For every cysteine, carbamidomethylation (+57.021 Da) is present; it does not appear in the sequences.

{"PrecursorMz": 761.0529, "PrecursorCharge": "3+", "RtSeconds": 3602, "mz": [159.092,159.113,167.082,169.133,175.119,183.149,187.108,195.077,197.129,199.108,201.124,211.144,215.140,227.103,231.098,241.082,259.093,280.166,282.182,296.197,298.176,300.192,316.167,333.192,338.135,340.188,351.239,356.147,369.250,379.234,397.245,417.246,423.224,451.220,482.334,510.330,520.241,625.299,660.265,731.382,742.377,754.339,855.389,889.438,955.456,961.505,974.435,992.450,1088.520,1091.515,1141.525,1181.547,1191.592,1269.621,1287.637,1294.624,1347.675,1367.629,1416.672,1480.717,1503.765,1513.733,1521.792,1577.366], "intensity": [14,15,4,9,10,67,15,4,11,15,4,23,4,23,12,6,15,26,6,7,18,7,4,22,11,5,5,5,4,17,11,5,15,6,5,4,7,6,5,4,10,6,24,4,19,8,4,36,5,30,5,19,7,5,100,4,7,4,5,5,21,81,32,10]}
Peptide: EEPISVLPEPVVHTEYEWK
ID confidence: 99%
Calculated mass: 2280.1314 Da | Error: +2.4 ppm | Matched intensity: 74% | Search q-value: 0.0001 | Order not shown by the fragments: I4-L7, P10-V11, Y16-E17, W18-K19
Fragment annotation:
159.092,imm W
159.113,SV-CO internal
169.133,PV-CO internal
183.149,PI-CO internal
187.108,SV internal
197.129,PV internal
199.108,EP-CO internal
201.124,IS internal
211.144,PI internal
227.103,EP internal
231.098,a2
241.082,b2-H2O
259.093,b2
280.166,PIS-H2O internal
282.182,ISV-H2O internal
296.197,PVV internal
298.176,PIS internal
300.192,ISV internal
316.167,y2-NH3
333.192,y2
338.135,b3-H2O
340.188,EPI internal
356.147,b3
397.245,PISV internal
423.224,PEPV internal
451.220,b4-H2O
510.330,PISVL internal
625.299,y4
754.339,y5
855.389,y6
974.435,y7-H2O
992.450,y7
1091.515,y8
1269.621,y10-H2O
1287.637,y10
1416.672,y11
1513.733,y12

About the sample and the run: Derived from Schistosoma mansoni. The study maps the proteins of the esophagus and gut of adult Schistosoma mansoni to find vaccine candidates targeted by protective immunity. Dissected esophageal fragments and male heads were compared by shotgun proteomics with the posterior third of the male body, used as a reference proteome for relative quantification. The sample: material: esophageal fragment; time: adult, 45 days after mouse infection. The digesting enzyme was trypsin.